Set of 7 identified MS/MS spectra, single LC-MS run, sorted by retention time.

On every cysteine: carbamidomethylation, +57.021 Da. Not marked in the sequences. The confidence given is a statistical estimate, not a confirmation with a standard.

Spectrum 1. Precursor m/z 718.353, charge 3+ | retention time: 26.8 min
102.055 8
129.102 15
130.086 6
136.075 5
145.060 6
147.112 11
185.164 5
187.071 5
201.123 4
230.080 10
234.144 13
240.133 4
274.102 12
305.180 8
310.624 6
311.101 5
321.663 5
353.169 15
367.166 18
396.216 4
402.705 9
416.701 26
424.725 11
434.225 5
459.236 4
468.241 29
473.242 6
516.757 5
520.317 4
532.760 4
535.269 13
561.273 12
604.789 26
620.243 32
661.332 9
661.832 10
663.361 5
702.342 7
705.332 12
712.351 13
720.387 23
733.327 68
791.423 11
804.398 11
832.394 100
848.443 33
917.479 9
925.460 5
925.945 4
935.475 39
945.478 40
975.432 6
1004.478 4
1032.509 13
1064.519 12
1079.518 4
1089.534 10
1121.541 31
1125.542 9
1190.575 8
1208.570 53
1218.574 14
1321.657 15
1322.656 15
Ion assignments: 147.112 is y1 +K, 234.144 is y2 +S, 305.180 is y3 +A, 434.225 is y4 +E, 535.269 is y5 +T, 663.361 is y6 +K, 720.387 is y7 +G, 791.423 is y8 +A, 396.216 is y8++, 848.443 is y9 +G, 424.725 is y9++, 935.475 is y10 +S, 468.241 is y10++, 1064.519 is y11 +E, 532.760 is y11++, 1121.541 is y12 +G, 561.273 is y12++, 1208.570 is y13 +S, 604.789 is y13++, 1321.657 is y14 +I, 661.332 is y14++, 620.243 is b5, 310.624 is b5++, 733.327 is b6 +I, 367.166 is b6++, 832.394 is b7 +V, 416.701 is b7++, 945.478 is b8 +I, 473.242 is b8++, 1032.509 is b9 +S, 516.757 is b9++, 1089.534 is b10 +G, 1218.574 is b11 +E, 129.102 is y1-H2O, 130.086 is y1-NH3, 459.236 is y10-H2O++, 705.332 is a6, 804.398 is a7, 917.479 is a8, 1190.575 is a11, 712.351 is prec-H2O+++, 145.060 is int. SG, 187.071 is int. GE, 201.123 is int. IS, 274.102 is int. SGE, 102.055 is Imm-E, 661.832 is y14++ iso1, 1322.656 is y14 iso1
Suggested sequence: SRDTCIVISGESGAGKTEASK
P(correct): 99%
Theoretical neutral mass: 2152.0430 Da | Bonds covered: 16 of 20

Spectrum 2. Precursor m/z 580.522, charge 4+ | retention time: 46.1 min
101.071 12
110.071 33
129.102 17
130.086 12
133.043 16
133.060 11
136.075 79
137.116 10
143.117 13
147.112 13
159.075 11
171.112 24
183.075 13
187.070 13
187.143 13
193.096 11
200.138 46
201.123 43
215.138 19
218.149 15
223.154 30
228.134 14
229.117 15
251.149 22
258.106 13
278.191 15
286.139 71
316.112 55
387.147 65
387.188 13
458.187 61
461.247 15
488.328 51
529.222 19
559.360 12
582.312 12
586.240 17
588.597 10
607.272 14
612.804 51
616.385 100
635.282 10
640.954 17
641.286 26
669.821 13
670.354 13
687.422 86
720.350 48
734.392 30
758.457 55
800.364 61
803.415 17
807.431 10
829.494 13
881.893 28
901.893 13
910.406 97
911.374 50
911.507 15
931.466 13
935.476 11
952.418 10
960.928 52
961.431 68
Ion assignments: 147.112 is y1 +K, 218.149 is y2 +A, 461.247 is y4 +GW, 612.804 is y10++, 669.821 is y11++ +N, 881.893 is y14++ +YCT, 910.406 is y15++ +G, 607.272 is y15+++, 960.928 is y16++ +T, 640.954 is y16+++, 171.112 is b2 +IG, 286.139 is b3 +D, 720.350 is b7, 800.364 is b14++, 129.102 is y1-H2O, 130.086 is y1-NH3, 200.138 is y2-H2O, 201.123 is y2-NH3, 901.893 is y15-NH3++, 952.418 is y16-NH3++, 143.117 is a2, 387.188 is int. GDLT, 101.071 is Imm-Q, 110.071 is Imm-H, 133.043 is Imm-C(cam), 136.075 is Imm-Y, 641.286 is y16+++ iso1, 961.431 is y16++ iso1
Suggested sequence: IGDLTGYCTNPNRHQMGWAK
P(correct): 99%
Theoretical neutral mass: 2318.0685 Da | Bonds covered: 12 of 19

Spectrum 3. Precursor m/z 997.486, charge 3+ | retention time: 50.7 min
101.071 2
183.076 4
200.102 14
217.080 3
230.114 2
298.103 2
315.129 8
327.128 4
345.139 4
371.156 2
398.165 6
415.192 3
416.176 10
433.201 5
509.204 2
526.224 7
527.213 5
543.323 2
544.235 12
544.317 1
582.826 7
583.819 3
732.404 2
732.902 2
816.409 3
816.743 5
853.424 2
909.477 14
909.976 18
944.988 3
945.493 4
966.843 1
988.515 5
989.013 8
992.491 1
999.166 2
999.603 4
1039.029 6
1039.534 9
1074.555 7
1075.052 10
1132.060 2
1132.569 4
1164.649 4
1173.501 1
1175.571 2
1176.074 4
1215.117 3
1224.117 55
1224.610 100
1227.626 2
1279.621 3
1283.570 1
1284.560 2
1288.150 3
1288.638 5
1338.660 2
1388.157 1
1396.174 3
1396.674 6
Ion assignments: 543.323 is y5, 1164.649 is y11, 582.826 is y11++, 732.404 is y14++ +GLE, 909.477 is y18++, 944.988 is y19++ +A, 988.515 is y20++ +S, 1039.029 is y21++ +T, 1074.555 is y22++ +A, 1132.060 is y23++ +D, 1175.571 is y24++ +S, 1224.117 is y25++ +P, 1288.150 is y26++ +Q, 1338.660 is y27++ +T, 1396.174 is y28++ +D, 200.102 is b2 +AQ, 315.129 is b3 +D, 416.176 is b4 +T, 544.235 is b5 +Q, 1173.501 is b12, 1215.117 is y25-H2O++, 1279.621 is y26-NH3++, 183.076 is b2-NH3, 298.103 is b3-NH3, 398.165 is b4-H2O, 526.224 is b5-H2O, 527.213 is b5-NH3, 217.080 is int. DT, 230.114 is int. TQ, 327.128 is int. QDT-H2O, 345.139 is int. QDT, 371.156 is int. PSDA, 101.071 is Imm-Q, 732.902 is y14++ iso1, 909.976 is y18++ iso1, 945.493 is y19++ iso1, 989.013 is y20++ iso1, 1039.534 is y21++ iso1, 1075.052 is y22++ iso1, 1132.569 is y23++ iso1, 1176.074 is y24++ iso1, 1224.610 is y25++ iso1, 1396.674 is y28++ iso1
Suggested sequence: AQDTQPSDATSAPGAEGLEPPAAREPALSR
P(correct): 90%
Theoretical neutral mass: 2989.4377 Da | Bonds covered: 14 of 29

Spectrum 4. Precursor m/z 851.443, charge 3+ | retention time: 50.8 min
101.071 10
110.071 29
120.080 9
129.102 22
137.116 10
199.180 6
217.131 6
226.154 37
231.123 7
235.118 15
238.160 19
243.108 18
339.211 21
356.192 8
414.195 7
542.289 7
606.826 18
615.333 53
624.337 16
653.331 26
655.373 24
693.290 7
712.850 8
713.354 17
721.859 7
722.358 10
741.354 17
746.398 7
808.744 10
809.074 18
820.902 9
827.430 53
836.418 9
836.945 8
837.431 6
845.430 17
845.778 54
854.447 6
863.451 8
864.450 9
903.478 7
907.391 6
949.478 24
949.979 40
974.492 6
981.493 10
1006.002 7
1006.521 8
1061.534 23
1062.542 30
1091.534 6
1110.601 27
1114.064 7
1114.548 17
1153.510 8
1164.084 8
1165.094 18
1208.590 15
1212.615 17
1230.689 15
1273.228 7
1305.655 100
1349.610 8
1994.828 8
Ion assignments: 827.430 is y7, 974.492 is y8 +F, 1061.534 is y9 +S, 1208.590 is y10 +F, 1305.655 is y11 +P, 653.331 is y11++, 721.859 is y12++ +H, 836.418 is y14++ +TK, 949.478 is y16++ +PE, 1006.002 is y17++ +I, 1164.084 is y20++ +TSQ, 1212.615 is y21++ +P, 808.744 is y21+++, 226.154 is b2 +KP, 542.289 is b5 +TSQ, 655.373 is b6 +I, 1110.601 is b10, 624.337 is b11++ +H, 746.398 is b13++ +PF, 863.451 is b15++ +SF, 713.354 is y6-NH3, 712.850 is y12-H2O++, 864.450 is b8-NH3, 615.333 is b11-H2O++, 854.447 is b15-H2O++, 845.430 is prec-H2O+++, 845.778 is prec-NH3+++, 235.118 is int. HP, 243.108 is int. NQ, 414.195 is int. PTSQ, 101.071 is Imm-Q, 110.071 is Imm-H, 120.080 is Imm-F, 722.358 is y12++ iso1, 809.074 is y21+++ iso1, 949.979 is y16++ iso1, 1062.542 is y9 iso1
Suggested sequence: KPTSQIPETKHPFSFPLENQAR
P(correct): 99%
Theoretical neutral mass: 2551.3183 Da | Bonds covered: 11 of 21

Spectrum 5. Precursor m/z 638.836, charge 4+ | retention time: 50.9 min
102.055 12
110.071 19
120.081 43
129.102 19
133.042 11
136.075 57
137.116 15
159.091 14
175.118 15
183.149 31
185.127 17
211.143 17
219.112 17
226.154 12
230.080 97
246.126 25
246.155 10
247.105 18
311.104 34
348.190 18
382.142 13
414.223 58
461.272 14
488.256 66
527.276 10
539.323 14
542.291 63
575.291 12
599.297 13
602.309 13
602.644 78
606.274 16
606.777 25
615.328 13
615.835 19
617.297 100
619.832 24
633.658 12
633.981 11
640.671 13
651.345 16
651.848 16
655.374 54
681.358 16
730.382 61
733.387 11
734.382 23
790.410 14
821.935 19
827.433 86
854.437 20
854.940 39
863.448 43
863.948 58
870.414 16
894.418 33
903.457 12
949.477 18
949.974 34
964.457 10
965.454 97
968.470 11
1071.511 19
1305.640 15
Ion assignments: 175.118 is y1 +R, 246.155 is y2 +A, 488.256 is y4 +NQ, 617.297 is y5 +E, 730.382 is y6 +L, 827.433 is y7 +P, 414.223 is y7++, 949.477 is y16++, 226.154 is b2 +KP, 542.291 is b5 +TSQ, 655.374 is b6 +I, 863.448 is b15++, 615.328 is b11-H2O++, 854.437 is b15-H2O++, 854.940 is b15-NH3++, 903.457 is b16-NH3++, 183.149 is int. IP-CO, 211.143 is int. IP, 102.055 is Imm-E, 110.071 is Imm-H, 120.081 is Imm-F, 615.835 is b11-H2O++ iso1, 863.948 is b15++ iso1, 949.974 is y16++ iso1
Suggested sequence: KPTSQIPETKHPFSFPLENQAR
P(correct): 90%
Theoretical neutral mass: 2551.3183 Da | Bonds covered: 9 of 21

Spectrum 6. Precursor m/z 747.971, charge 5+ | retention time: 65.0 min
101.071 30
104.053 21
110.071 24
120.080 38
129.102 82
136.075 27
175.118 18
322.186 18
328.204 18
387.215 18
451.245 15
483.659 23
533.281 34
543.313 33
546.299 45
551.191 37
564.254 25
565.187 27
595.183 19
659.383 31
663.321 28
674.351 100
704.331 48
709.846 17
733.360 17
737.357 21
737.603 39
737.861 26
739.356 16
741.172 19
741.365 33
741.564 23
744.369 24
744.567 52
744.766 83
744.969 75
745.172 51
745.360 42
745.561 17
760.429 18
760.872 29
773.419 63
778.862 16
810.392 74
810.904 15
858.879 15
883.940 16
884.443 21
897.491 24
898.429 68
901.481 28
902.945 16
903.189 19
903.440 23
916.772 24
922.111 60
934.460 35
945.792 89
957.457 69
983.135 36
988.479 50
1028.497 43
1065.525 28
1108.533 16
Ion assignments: 175.118 is y1 +R, 546.299 is y5, 659.383 is y6 +L, 760.429 is y7 +T, 897.491 is y8 +H, 704.331 is y12++, 760.872 is y13++ +L, 883.940 is y15++ +FV, 934.460 is y16++ +T, 898.429 is y23+++, 922.111 is y24+++ +A, 945.792 is y25+++ +A, 988.479 is y26+++ +Q, 543.313 is b5, 674.351 is b6 +M, 773.419 is b7 +V, 387.215 is b7++, 901.481 is b8 +Q, 451.245 is b8++, 1108.533 is b20++, 739.356 is b20+++, 884.443 is b8-NH3, 744.369 is prec-H2O^5, 744.567 is prec-NH3^5, 101.071 is Imm-Q, 104.053 is Imm-M, 110.071 is Imm-H, 120.080 is Imm-F, 744.766 is prec-NH3^5 iso1, 744.969 is prec-NH3^5 iso2, 745.172 is prec-NH3^5 iso3
Suggested sequence: KTALEMVQAAGTDRHCVTFVLHEEDHTLGNSLR
P(correct): 90%
Theoretical neutral mass: 3734.8257 Da | Bonds covered: 15 of 32

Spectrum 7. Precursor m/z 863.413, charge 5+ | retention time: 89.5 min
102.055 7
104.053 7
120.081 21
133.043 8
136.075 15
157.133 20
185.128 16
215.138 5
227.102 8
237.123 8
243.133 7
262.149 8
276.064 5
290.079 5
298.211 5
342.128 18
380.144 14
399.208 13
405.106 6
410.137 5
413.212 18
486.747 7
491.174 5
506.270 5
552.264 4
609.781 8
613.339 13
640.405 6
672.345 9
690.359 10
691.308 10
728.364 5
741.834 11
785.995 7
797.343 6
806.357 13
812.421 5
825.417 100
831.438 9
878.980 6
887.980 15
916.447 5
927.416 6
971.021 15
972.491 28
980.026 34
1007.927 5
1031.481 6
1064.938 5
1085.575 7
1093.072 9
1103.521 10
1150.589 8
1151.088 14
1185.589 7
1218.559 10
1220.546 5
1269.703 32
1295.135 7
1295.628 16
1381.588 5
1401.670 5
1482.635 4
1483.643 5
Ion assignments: 262.149 is y2 +SR, 399.208 is y3 +H, 613.339 is y5 +TI, 728.364 is y6 +D, 825.417 is y7 +P, 413.212 is y7++, 972.491 is y8 +F, 486.747 is y8++, 1103.521 is y9 +M, 552.264 is y9++, 1218.559 is y10 +D, 609.781 is y10++, 691.308 is y11++ +Y, 741.834 is y12++ +T, 806.357 is y13++ +E, 927.416 is y15++ +EL, 1064.938 is y17++ +DC, 185.128 is b2 +AL, 298.211 is b3 +L, 640.405 is b6 +TQL, 1269.703 is b12, 887.980 is b17++, 980.026 is b19++ +PS, 1093.072 is b21++ +PE, 1150.589 is b22++ +D, 1295.135 is b24++ +CE, 797.343 is y13-H2O++, 878.980 is b17-H2O++, 971.021 is b19-H2O++, 157.133 is a2, 215.138 is int. LT, 227.102 is int. PE, 243.133 is int. EL, 276.064 is int. DC, 290.079 is int. CE, 342.128 is int. PED, 380.144 is int. TYD, 405.106 is int. EDC, 410.137 is int. YDM, 506.270 is int. PHLGT, 102.055 is Imm-E, 104.053 is Imm-M, 120.081 is Imm-F, 133.043 is Imm-C(cam), 136.075 is Imm-Y, 1151.088 is b22++ iso1, 1295.628 is b24++ iso1
Suggested sequence: ALLTQLLDKASDPHLGTPSPEDCELETYDMFPDTIHSR
P(correct): 99%
Theoretical neutral mass: 4312.0304 Da | Bonds covered: 21 of 37

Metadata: The specimen is from Homo sapiens. Sample details: extract: whole proteome; method: triplex SILAC (light/medium/heavy), basic reversed-phase fractionation, Q Exactive; silac mix: light lenalidomide 1 uM, medium lenalidomide 10 uM, heavy DMSO; fraction: 14. Proteins were subjected to digestion with trypsin. Fragmentation technique: HCD.